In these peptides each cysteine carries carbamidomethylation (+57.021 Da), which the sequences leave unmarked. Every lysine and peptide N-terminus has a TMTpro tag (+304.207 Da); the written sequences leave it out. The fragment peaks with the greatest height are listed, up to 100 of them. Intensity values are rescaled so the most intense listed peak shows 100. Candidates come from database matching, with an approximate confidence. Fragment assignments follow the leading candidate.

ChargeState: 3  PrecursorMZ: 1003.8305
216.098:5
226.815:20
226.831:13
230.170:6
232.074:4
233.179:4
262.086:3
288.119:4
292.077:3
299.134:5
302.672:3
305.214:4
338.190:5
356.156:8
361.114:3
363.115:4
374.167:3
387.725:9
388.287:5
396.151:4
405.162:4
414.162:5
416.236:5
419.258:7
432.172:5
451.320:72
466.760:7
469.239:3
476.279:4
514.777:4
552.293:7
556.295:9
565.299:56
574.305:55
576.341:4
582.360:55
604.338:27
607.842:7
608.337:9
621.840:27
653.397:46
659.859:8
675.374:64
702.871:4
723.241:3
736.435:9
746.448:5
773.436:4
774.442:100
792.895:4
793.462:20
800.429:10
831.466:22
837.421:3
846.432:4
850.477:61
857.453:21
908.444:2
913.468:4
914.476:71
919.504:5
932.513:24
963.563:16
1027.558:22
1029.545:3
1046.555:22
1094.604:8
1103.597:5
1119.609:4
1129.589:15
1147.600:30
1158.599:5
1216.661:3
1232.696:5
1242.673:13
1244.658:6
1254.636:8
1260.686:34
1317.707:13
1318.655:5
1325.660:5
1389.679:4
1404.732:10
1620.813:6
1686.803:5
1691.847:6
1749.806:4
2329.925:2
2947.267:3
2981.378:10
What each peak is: {"451.320": "y1", "582.360": "y2", "653.397": "y3", "800.429": "y4", "857.453": "y5", "914.476": "y6", "1027.558": "y7", "1158.599": "y8", "1389.679": "y10", "1749.806": "y14", "419.258": "b1", "476.279": "b2", "604.338": "b3", "675.374": "b4", "774.442": "b5", "831.466": "b6", "932.513": "b7", "1046.555": "b8", "1147.600": "b9", "1260.686": "b10", "1317.707": "b11", "1404.732": "b12", "1620.813": "b14", "1691.847": "b15", "736.435": "y4-CH4SO", "850.477": "y6-CH4SO", "963.563": "y7-CH4SO", "1094.604": "y8-CH4SO", "1254.636": "y9-CH4SO", "1325.660": "y10-CH4SO", "1129.589": "b9-H2O", "1242.673": "b10-H2O", "576.341": "a3", "746.448": "a5", "1119.609": "a9", "1232.696": "a10", "216.098": "internal TN", "232.074": "internal AC", "262.086": "internal GGM(ox)", "288.119": "internal SEA", "292.077": "internal CM", "363.115": "internal ACM", "374.167": "internal GTNT", "405.162": "internal CML", "305.214": "cleaved tag"}
Proposed sequence: NGQAVGTNTIGSSEACMLGGM(ox)AMK [0.99]
Mods: oxidation on M21; Mass error: +0.4 ppm; Share of listed intensity explained: 69%; Bonds covered: 22 of 23

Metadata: Proteolysis: trypsin. Acquisition instrument: Orbitrap Fusion Lumos.